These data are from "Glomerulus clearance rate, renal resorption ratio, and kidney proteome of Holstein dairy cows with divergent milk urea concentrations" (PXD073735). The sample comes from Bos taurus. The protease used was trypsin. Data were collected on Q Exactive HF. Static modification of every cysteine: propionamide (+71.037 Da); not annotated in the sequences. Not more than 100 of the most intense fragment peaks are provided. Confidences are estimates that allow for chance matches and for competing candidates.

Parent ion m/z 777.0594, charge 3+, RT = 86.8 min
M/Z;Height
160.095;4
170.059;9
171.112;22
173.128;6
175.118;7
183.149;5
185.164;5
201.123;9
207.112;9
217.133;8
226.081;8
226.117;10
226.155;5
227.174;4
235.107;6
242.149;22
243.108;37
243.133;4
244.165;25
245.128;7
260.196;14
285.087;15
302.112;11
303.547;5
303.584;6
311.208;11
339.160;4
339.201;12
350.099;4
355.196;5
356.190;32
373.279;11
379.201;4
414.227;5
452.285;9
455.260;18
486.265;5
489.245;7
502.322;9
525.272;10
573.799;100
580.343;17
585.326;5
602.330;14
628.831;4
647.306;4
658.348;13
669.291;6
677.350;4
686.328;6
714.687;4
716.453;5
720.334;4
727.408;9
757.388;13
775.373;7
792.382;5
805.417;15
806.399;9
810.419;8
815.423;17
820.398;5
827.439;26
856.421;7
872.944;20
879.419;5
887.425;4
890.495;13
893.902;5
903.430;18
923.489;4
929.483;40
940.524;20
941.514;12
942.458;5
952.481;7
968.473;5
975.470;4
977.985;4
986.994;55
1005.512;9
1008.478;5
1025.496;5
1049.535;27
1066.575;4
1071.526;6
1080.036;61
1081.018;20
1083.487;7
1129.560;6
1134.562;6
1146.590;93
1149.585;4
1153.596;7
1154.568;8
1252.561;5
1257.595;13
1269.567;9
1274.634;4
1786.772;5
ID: AVWDLDRPLEEDCTLELLK (secure)
Formula: C103H165N25O34S; Protein: Threonine--tRNA ligase 1, cytoplasmic (TARS1, Q3ZBV8); Location: 125-143; Measured neutral mass: 2328.156 Da
Peak assignments:
y17++	1080.036
y16++	986.994
y15++	929.483
b9-NH3	1049.535
b2	171.112
y14++	872.944
y13++	815.423
y2	260.196
y7	890.495
y3	373.279
b9-NH3++	525.272
y4	502.322
y8	1005.512
b7	856.421
y17-NH3++	1071.526
y18++	1129.560
y9	1134.562
y6	716.453
b9	1066.575
y16-H2O++	977.985
b12++	720.334
Further peaks fit a co-eluting peptide: NQIVFPAGILQPPFFSAQQPK/3 at m/z 776.42, with b2 243.108, y2 244.165, b3 356.190, b4 455.260, b5 602.330, y6 658.348, y7 805.417, b8 827.439, b9 940.524, y8 952.481, y10 1146.590